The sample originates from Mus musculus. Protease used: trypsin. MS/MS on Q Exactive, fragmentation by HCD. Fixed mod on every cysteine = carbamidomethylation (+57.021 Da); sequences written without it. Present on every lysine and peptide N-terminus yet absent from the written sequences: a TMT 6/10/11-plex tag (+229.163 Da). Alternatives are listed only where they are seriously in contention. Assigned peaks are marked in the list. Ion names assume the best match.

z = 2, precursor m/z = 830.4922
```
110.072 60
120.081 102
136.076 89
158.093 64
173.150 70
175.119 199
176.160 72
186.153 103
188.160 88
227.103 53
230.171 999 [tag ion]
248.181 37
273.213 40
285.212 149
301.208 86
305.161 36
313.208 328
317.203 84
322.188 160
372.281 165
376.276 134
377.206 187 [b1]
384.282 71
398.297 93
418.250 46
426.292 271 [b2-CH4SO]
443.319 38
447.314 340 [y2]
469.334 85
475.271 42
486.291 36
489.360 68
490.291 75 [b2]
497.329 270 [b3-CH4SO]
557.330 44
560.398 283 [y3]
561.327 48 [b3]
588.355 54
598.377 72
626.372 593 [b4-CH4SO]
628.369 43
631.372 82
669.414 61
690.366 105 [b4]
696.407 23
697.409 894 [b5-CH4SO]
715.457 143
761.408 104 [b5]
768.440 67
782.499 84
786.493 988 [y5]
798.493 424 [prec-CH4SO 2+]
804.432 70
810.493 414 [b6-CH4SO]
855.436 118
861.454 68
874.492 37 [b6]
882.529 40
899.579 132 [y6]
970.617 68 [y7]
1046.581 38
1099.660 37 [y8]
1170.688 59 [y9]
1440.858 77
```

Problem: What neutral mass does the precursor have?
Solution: The m/z less the proton mass (1.00728), all multiplied by 2, is 1658.970 Da.

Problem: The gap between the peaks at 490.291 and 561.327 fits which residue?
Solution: For a gap of 71.036, the match is alanine (A), with residue mass 71.037.

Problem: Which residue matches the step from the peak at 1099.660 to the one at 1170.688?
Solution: The difference is 71.028, which corresponds to alanine (A), residue mass 71.037.

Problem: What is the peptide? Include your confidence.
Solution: M[+15.9949]IAEAIPELKA
Conf.: 0.99

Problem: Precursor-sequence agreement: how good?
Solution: The expected m/z is 830.4914, making the error +0.9 ppm.

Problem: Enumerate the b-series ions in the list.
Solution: b1, b2, b3, b4, b5 and b6.

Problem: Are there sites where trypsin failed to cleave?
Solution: Cleavage did not occur after K10; the total is 1.

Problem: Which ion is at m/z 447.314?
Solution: The peak at m/z 447.314 is assigned to y2, which represents the last 2 residues (KA), charge 1+.